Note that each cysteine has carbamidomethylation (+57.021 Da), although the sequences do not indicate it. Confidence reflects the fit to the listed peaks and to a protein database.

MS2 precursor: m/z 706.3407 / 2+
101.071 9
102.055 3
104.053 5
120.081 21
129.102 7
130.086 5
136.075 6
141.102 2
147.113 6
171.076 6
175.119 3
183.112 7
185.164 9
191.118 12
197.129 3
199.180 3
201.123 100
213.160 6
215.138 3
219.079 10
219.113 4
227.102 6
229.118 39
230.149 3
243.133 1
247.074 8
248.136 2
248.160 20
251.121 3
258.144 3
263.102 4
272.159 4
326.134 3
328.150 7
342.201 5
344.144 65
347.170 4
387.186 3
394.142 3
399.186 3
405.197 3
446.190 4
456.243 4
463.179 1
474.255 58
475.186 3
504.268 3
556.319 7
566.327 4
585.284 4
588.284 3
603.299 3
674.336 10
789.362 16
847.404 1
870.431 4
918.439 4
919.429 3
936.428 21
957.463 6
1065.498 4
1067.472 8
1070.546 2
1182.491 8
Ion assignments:
- 147.113: y1 +K
- 405.197: y3 +EE
- 504.268: y4 +V
- 847.404: y7 +DDI
- 918.439: y8 +A
- 1065.498: y9 +F
- 219.113: b2 +AF
- 347.170: b3 +Q
- 129.102: y1-18
- 130.086: y1-17
- 258.144: y2-18
- 387.186: y3-18
- 588.284: y10-18(2+)
- 191.118: a2
- 101.071: Q immonium
- 102.055: E immonium
- 120.081: F immonium
Leading candidate: AFQFADDIVEEK [90%]
Elemental formula: C64H94N14O22
Monoisotopic mass: 1410.6667 Da
Precursor error: +0.1 ppm
Matched intensity: 16%
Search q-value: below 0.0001
Source protein: Uncharacterized protein (TRIADDRAFT_36897, B3RJ78)
Position in protein: 194-205

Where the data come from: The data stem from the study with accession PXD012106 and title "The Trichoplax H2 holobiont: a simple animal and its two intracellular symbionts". Source organism: Trichoplax sp. H2. Sample details: material: whole animals. Proteins were subjected to digestion with trypsin. MS instrument: Q Exactive | fragmentation: HCD.